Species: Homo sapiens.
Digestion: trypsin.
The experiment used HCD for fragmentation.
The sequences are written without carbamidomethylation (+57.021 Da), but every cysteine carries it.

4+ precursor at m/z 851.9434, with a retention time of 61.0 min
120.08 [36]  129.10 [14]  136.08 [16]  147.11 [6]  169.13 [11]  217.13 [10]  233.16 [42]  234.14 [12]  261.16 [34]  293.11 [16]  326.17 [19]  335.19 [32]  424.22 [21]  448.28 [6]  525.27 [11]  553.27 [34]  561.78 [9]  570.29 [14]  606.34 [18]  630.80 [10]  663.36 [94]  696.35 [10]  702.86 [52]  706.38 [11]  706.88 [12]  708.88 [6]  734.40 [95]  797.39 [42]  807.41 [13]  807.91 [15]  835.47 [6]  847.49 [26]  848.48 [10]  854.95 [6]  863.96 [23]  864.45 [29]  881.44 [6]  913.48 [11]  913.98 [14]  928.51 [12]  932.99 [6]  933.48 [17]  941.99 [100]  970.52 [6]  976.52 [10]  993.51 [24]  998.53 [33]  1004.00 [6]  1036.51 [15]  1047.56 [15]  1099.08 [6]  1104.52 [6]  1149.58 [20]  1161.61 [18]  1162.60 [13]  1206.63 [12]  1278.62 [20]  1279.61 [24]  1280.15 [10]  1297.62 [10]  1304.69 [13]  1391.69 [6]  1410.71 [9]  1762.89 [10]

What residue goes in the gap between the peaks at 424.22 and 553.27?
They sit 129.05 apart, and that matches glutamate (E) (residue mass 129.04).

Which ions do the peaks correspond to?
[(941.99, "y19 2+"), (734.40, "y8"), (663.36, "y7"), (233.16, "a2"), (797.39, "b6"), (120.08, "Imm-F"), (553.27, "b4"), (261.16, "b2"), (998.53, "y20 2+"), (335.19, "y3"), (847.49, "y9"), (1279.61, "b11-H2O M+1"), (993.51, "b8"), (863.96, "y17 2+"), (424.22, "b3"), (1278.62, "b11-H2O"), (326.17, "internal PVE"), (606.34, "y6"), (1161.61, "y12"), (933.48, "y19-NH3 2+"), (293.11, "internal YE"), (136.08, "Imm-Y"), (807.91, "y16 2+ M+1"), (1047.56, "y11"), (129.10, "y1-H2O"), (913.98, "y18 2+ M+1"), (570.29, "internal PFPVE"), (807.41, "y16 2+"), (1304.69, "y26 2+"), (234.14, "y2"), (1206.63, "y24 2+"), (706.88, "y14 2+ M+1"), (706.38, "y14 2+"), (525.27, "a4"), (913.48, "y18 2+"), (976.52, "y10"), (854.95, "y17-H2O 2+"), (147.11, "y1"), (448.28, "y4"), (932.99, "y19-H2O 2+"), (1104.52, "b9-H2O"), (1391.69, "b12-H2O")]

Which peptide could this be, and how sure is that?
FLYEPFPVESSLLGVLSDHLNAEIAGGTITSK - firm

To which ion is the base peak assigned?
Ion: y19 2+. m/z: 941.99. Corresponds to the last 19 residues (GVLSDHLNAEIAGGTITSK), charge 2+.

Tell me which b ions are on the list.
b2, b3, b4, b6 and b8.